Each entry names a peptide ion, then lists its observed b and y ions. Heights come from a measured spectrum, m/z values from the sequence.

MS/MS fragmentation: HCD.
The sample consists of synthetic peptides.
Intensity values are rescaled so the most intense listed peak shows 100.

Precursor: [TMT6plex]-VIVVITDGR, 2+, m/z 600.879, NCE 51
175.1190 30.0 y1+
232.1404 100.0 y2+
329.2386 60.0 b1+
347.1674 4.0 y3+
442.3227 54.0 b2+
448.2150 4.0 y4+
541.3911 44.0 b3+
561.2991 2.0 y5+
640.4595 11.0 b4+
660.3675 3.0 y6+

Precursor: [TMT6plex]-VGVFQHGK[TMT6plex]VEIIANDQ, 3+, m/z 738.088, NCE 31
147.0764 86.8 y1+
262.1034 43.4 y2+
329.2386 9.4 b1+
376.1463 20.8 y3+
447.1834 9.4 y4+
449.2608 13.2 b6++
477.7716 11.3 b7++
485.3285 22.6 b3+
560.2675 9.4 y5+
632.3969 18.9 b4+
656.4005 51.0 b8++
705.9348 37.7 b9++
760.4555 43.4 b5+
770.4560 100.0 b10++
826.9980 96.2 b11++
883.5401 64.2 b12++
897.5144 7.6 b6+
919.0587 37.7 b13++
976.0801 28.3 b14++
1315.7419 5.7 y10+

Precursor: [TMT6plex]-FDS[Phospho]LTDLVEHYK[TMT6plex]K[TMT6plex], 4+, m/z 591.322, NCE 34
345.2235 19.0 y4+++
367.2704 14.0 y2++
376.2757 12.0 y1+
377.2386 6.0 b1+
388.2377 4.0 y5+++
421.2605 10.0 y6+++
448.8021 43.0 y3++
458.9552 25.0 y7+++
492.2656 7.0 b2+
497.2975 6.0 y8+++
517.3316 72.0 y4++
530.9800 7.0 y9+++
568.6747 6.0 y10+++
581.8528 100.0 y5++
631.3871 53.0 y6++
687.9291 12.0 y7++
745.4426 19.0 y8++
795.9664 5.0 y9++
988.4226 19.0 b6+
1101.5067 6.0 b7+

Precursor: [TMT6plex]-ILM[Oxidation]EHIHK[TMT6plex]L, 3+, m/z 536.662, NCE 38
313.7130 51.0 y3++
343.2543 11.0 b1+
370.2550 15.0 y4++
435.2413 35.0 b5++
438.7845 10.0 y5++
456.3383 14.0 b2+
489.3598 68.0 y2+
491.7833 4.0 b6++
503.3058 2.0 y6++
560.3127 4.0 b7++
576.8235 1.0 y7++
603.3737 6.0 b3+
626.4187 100.0 y3+
633.3655 2.0 y8++
732.4163 20.0 b4+
739.5027 18.0 y4+
869.4752 8.0 b5+
876.5617 2.0 y5+
982.5593 3.0 b6+

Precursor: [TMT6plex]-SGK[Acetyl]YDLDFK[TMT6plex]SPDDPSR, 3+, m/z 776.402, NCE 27
175.1190 6.0 y1+
317.2022 2.0 b1+
359.2037 100.0 y3+
474.2307 14.0 y4+
544.3292 3.0 b3+
565.8038 1.0 y8++
639.3380 26.0 y9++
686.3104 2.0 y6+
707.3926 2.0 b4+
753.3935 23.0 y11++
773.3424 2.0 y7+
777.9321 8.0 b9++
821.4481 6.0 b10++
822.4195 14.0 b5+
892.4387 1.0 y13++
927.4879 20.0 b12++
935.5035 2.0 b6+
985.0014 85.0 b13++
1050.5305 10.0 b7+
1077.0438 2.0 b15++

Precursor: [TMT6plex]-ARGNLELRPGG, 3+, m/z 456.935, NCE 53
229.1579 12.0 b2++
230.1135 100.0 y3+
257.6686 3.0 b3++
301.2073 40.0 b1+
314.6901 30.0 b4++
371.2321 11.0 b5++
386.2146 13.0 y4+
435.7534 22.0 b6++
499.2987 31.0 y5+
514.3299 6.0 b3+
628.3413 12.0 y6+
741.4569 3.0 b5+
855.4683 2.0 y8+
870.4995 4.0 b6+
912.4897 2.0 y9+

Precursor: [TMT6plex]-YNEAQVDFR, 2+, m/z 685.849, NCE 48
175.1190 41.0 y1+
322.1874 100.0 y2+
393.2336 13.0 b1+
437.2143 2.0 y3+
507.2765 14.0 b2+
636.3190 25.0 b3+
707.3562 11.0 b4+
735.3784 3.0 y6+
835.4147 5.0 b5+
1049.5101 1.0 b7+

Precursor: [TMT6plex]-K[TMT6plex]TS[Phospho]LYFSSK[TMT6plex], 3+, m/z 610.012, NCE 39
294.2177 21.0 b1++
344.7415 22.0 b2++
376.2757 50.0 y1+
428.2407 4.0 b3++
463.3078 49.0 y2+
550.3398 100.0 y3+
566.3144 7.0 b5++
587.4281 13.0 b1+
688.4758 4.0 b2+
697.4082 67.0 y4+
860.4716 28.0 y5+
973.5556 9.0 y6+

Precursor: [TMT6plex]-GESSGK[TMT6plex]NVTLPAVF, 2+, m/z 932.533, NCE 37
166.0863 8.0 y1+
265.1547 12.0 y2+
287.1917 4.0 b1+
416.2343 7.0 b2+
433.2445 10.0 y4+
503.2663 4.0 b3+
546.3286 4.0 y5+
559.8140 31.0 b7++
590.2983 4.0 b4+
609.3481 43.0 b8++
647.3198 2.0 b5+
659.8720 100.0 b9++
716.4140 60.0 b10++
764.9404 8.0 b11++
800.4590 28.0 b12++
849.9932 5.0 b13++
1004.5777 3.0 b6+
1118.6206 9.0 b7+
1217.6890 5.0 b8+
1318.7367 7.0 b9+
1431.8208 3.0 b10+

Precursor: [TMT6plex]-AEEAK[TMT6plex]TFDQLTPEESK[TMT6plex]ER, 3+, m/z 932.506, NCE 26
175.1190 18.0 y1+
301.2073 5.0 b1+
374.7294 19.0 y4++
439.2507 12.0 y5++
552.2983 23.0 y7++
559.2925 7.0 b3+
602.8222 8.0 y8++
618.3555 8.0 b7++
675.8689 100.0 b8++
723.3935 94.0 y10++
739.8982 18.0 b9++
780.9070 7.0 y11++
796.4402 38.0 b10++
846.9641 55.0 b11++
960.0118 6.0 b13++
1103.5895 20.0 y7+
1183.6338 9.0 y16++
1204.6371 7.0 y8+
1311.1993 12.0 b17++
1350.7306 19.0 b8+
1445.7798 8.0 y10+